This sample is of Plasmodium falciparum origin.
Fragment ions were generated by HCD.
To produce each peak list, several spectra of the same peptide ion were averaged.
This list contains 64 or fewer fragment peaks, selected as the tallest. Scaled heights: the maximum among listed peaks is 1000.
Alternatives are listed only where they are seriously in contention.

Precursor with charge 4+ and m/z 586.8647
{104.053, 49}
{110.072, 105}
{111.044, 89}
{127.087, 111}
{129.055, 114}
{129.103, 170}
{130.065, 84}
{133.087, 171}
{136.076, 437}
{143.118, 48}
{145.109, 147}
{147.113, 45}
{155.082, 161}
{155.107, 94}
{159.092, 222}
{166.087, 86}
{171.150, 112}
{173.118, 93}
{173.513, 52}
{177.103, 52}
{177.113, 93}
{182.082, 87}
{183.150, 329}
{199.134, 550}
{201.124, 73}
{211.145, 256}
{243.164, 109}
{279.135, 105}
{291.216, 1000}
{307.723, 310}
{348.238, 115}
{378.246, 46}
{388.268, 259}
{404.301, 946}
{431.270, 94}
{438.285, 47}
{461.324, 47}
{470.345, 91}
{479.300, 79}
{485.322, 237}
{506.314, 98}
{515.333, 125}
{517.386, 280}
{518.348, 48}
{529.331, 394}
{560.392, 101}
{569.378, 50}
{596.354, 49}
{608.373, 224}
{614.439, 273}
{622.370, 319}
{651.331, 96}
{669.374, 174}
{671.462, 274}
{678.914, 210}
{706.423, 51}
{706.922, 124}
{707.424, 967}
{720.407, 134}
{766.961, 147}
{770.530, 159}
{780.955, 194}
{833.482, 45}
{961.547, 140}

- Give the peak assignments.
  291.216 (y1 +K(itraq4)) | 404.301 (y2 +I) | 517.386 (y3 +I) | 614.439 (y4 +P) | 307.723 (y4++) | 671.462 (y5 +G) | 431.270 (b5++) | 529.331 (b7++ +PV) | 622.370 (b8++ +W) | 678.914 (b9++ +L) | 707.424 (b10++ +G) | 780.955 (b11++ +F) | 127.087 (internal GP-CO) | 155.082 (internal GP) | 183.150 (internal PI-CO) | 211.145 (internal PI) | 515.333 (internal IEK(itraq4)) | 159.092 (Imm-W) | 145.109 (intact tag)

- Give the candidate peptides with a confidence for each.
  #1 (itraq4)-TTIEK(itraq4)PVWLGFLGPIIK(itraq4), probability 0.99

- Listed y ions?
  y1, y2, y3, y4 and y5.

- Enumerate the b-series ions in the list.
  b5, b7, b8, b9, b10 and b11.